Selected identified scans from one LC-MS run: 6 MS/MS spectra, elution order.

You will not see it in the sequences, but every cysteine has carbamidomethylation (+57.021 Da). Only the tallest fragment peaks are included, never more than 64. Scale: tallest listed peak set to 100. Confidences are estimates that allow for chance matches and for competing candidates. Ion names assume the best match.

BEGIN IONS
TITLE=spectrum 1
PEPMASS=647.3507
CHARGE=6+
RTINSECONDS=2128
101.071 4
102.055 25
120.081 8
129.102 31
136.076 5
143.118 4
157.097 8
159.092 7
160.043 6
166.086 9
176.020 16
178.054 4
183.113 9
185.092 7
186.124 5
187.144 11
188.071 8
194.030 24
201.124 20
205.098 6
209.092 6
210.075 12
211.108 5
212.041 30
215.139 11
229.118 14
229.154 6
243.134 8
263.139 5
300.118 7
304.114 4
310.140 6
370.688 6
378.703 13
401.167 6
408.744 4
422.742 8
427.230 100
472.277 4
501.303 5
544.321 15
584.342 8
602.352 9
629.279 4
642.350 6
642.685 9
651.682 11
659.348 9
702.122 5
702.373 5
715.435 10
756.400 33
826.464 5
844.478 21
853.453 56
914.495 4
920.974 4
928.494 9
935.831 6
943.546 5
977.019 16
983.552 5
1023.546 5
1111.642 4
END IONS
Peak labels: 544.321 -> y4, 659.348 -> y5, 756.400 -> y6, 378.703 -> y6^2+, 853.453 -> y7, 427.230 -> y7^2+, 935.831 -> y25^3+, 501.303 -> b5, 602.352 -> b6, 715.435 -> b7, 844.478 -> b8, 422.742 -> b8^2+, 943.546 -> b9, 472.277 -> b9^2+, 584.342 -> b6-H2O, 826.464 -> b8-H2O, 157.097 -> internal-PS-CO, 185.092 -> internal-PS, 186.124 -> internal-GK, 187.144 -> internal-TI-CO, 201.124 -> internal-EV-CO, 211.108 -> internal-EV-H2O, 215.139 -> internal-TI, 229.118 -> internal-EV, 243.134 -> internal-LE, 300.118 -> internal-PSD, 304.114 -> internal-SDT, 310.140 -> internal-PPD, 401.167 -> internal-PSDT, 629.279 -> internal-PSDTID, 101.071 -> imm(Q), 102.055 -> imm(E)
Peptide candidates:
#1 TGKTITLEVEPSDTIDNVKAKIQDKEGIPPDQQRL selected as M+2: fairly confident, 90%
Explained intensity: 61%; Precursor neutral mass: 3878.061 Da (M+2 peak)

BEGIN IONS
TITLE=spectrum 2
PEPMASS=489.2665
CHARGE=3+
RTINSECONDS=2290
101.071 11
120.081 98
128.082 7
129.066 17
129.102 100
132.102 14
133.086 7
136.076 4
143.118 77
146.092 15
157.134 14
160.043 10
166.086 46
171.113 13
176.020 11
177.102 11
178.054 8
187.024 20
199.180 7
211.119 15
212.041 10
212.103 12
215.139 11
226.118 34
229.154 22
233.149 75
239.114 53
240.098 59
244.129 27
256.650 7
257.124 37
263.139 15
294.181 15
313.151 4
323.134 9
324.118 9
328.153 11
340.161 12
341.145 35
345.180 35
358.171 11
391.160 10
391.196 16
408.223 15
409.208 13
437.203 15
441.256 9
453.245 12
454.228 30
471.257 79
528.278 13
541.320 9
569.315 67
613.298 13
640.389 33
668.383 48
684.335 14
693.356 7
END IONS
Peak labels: 166.086 -> y1, 294.181 -> y2, 409.208 -> y3, 613.298 -> y5, 684.335 -> y6, 441.256 -> b5, 256.650 -> b6^2+, 569.315 -> b7, 668.383 -> b8, 391.196 -> y3-H2O, 541.320 -> a7, 640.389 -> a8, 257.124 -> internal-AGAG, 391.160 -> internal-AGFD, 120.081 -> imm(F)
Peptide candidates:
#1 RGVAGAGVLAGFDKF selected as M+1: fairly confident, 90%
Explained intensity: 31%; Precursor neutral mass: 1464.778 Da (M+1 peak)

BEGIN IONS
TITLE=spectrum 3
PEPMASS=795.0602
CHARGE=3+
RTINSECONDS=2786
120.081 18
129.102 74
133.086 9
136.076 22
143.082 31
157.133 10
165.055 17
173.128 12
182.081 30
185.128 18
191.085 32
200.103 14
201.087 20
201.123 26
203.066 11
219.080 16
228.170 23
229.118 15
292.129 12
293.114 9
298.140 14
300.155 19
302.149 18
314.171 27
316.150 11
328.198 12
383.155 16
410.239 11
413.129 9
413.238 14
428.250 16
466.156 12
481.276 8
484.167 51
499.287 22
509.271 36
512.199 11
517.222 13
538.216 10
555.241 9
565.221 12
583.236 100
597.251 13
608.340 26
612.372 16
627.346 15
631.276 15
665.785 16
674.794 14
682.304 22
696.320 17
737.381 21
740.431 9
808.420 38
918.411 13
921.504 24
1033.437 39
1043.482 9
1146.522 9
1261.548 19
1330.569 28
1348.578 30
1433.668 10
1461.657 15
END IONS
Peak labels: 182.081 -> y1, 509.271 -> y4, 608.340 -> y5, 737.381 -> y6, 808.420 -> y7, 921.504 -> y8, 219.080 -> b2, 918.411 -> b8, 1033.437 -> b9, 517.222 -> b9^2+, 1146.522 -> b10, 1261.548 -> b11, 631.276 -> b11^2+, 1348.578 -> b12, 674.794 -> b12^2+, 1461.657 -> b13, 292.129 -> y2-H2O, 293.114 -> y2-NH3, 1330.569 -> b12-H2O, 665.785 -> b12-H2O^2+, 191.085 -> a2, 1433.668 -> a13, 298.140 -> internal-SLD-H2O, 300.155 -> internal-AEV, 314.171 -> internal-IAE, 316.150 -> internal-SLD, 328.198 -> internal-KAQ, 413.238 -> internal-IAEV, 428.250 -> internal-AEVK, 136.076 -> imm(Y)
Peptide candidates:
#1 SMDNNRSLDLDSIIAEVKAQY selected as M+1: confident, 99%
Explained intensity: 47%; Precursor neutral mass: 2382.159 Da (M+1 peak)

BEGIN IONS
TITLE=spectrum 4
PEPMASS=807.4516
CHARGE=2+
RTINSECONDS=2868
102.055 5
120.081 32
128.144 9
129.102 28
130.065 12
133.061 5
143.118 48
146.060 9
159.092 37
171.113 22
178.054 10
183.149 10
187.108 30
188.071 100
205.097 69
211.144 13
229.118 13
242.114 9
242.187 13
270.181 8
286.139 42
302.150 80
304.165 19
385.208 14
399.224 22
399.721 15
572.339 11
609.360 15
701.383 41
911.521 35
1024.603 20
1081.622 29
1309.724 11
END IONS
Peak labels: 205.097 -> y1, 304.165 -> y2, 572.339 -> b6, 701.383 -> b7, 399.721 -> b8^2+, 911.521 -> b9, 1024.603 -> b10, 1081.622 -> b11, 1309.724 -> b13, 385.208 -> b4-NH3, 286.139 -> internal-GID, 399.224 -> internal-LGID, 609.360 -> internal-PLLGID, 102.055 -> imm(E), 159.092 -> imm(W)
Peptide candidates:
#1 KATTGLEPLLGIDVW selected as M+1: confident, 99%
Explained intensity: 46%; Precursor neutral mass: 1612.889 Da (M+1 peak)

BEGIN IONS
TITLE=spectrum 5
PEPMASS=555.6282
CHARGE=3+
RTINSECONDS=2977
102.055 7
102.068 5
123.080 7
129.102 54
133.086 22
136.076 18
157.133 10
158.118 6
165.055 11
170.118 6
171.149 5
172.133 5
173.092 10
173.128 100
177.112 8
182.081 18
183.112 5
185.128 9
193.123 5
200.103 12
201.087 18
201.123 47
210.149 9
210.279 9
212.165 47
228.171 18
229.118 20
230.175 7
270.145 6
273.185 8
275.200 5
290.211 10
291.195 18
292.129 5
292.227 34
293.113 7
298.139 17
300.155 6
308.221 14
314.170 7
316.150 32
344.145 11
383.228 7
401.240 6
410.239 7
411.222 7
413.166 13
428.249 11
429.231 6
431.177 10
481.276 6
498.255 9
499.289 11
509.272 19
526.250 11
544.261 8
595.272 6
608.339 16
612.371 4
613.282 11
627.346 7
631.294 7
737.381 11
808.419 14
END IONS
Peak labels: 182.081 -> y1, 509.272 -> y4, 608.339 -> y5, 737.381 -> y6, 808.419 -> y7, 201.123 -> b2, 316.150 -> b3, 429.231 -> b4, 544.261 -> b5, 631.294 -> b6, 292.129 -> y2-H2O, 293.113 -> y2-NH3, 183.112 -> b2-H2O, 298.139 -> b3-H2O, 411.222 -> b4-H2O, 526.250 -> b5-H2O, 613.282 -> b6-H2O, 173.128 -> a2, 401.240 -> a4, 300.155 -> internal-AEV, 314.170 -> internal-IAE, 344.145 -> internal-DLD, 428.249 -> internal-AEVK, 431.177 -> internal-DLDS, 102.055 -> imm(E), 136.076 -> imm(Y)
Peptide candidates:
#1 SLDLDSIIAEVKAQY: confident, 99%
Error: -2.5 ppm; Explained intensity: 47%; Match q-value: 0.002; Precursor neutral mass: 1663.863 Da

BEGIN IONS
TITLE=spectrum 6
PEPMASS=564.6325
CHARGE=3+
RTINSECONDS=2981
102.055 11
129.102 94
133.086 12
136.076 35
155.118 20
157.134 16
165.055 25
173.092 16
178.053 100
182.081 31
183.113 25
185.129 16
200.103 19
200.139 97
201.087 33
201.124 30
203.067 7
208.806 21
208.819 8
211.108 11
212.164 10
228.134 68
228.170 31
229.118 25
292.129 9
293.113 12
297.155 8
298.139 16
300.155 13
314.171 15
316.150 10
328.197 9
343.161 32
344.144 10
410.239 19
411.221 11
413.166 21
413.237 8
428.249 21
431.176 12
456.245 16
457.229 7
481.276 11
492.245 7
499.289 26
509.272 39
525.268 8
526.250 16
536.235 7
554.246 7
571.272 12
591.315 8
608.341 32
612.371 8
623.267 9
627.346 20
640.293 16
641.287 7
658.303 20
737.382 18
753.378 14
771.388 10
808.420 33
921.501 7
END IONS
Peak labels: 182.081 -> y1, 509.272 -> y4, 608.341 -> y5, 737.382 -> y6, 808.420 -> y7, 921.501 -> y8, 228.134 -> b2, 343.161 -> b3, 456.245 -> b4, 571.272 -> b5, 658.303 -> b6, 771.388 -> b7, 292.129 -> y2-H2O, 293.113 -> y2-NH3, 492.245 -> y4-NH3, 591.315 -> y5-NH3, 211.108 -> b2-NH3, 554.246 -> b5-NH3, 640.293 -> b6-H2O, 753.378 -> b7-H2O, 200.139 -> a2, 428.249 -> a4, 298.139 -> internal-LDS-H2O, 300.155 -> internal-AEV, 314.171 -> internal-IAE, 316.150 -> internal-LDS, 328.197 -> internal-KAQ, 344.144 -> internal-DLD, 413.237 -> internal-IAEV, 431.176 -> internal-DLDS, 457.229 -> internal-LDLD, 102.055 -> imm(E), 136.076 -> imm(Y)
Peptide candidates:
#1 NLDLDSIIAEVKAQY: confident, 99%
Error: -1.2 ppm; Explained intensity: 50%; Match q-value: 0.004; Precursor neutral mass: 1690.876 Da

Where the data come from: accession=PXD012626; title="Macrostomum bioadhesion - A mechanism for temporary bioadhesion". The sample material stems from Macrostomum lignano. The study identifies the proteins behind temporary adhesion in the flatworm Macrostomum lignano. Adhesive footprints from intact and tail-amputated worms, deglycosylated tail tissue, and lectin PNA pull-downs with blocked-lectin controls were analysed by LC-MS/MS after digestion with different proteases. The sample: strain: DV1; material: adhesive footprints. Digested with chymotrypsin. Fragment spectra were generated by HCD and measured on Q Exactive.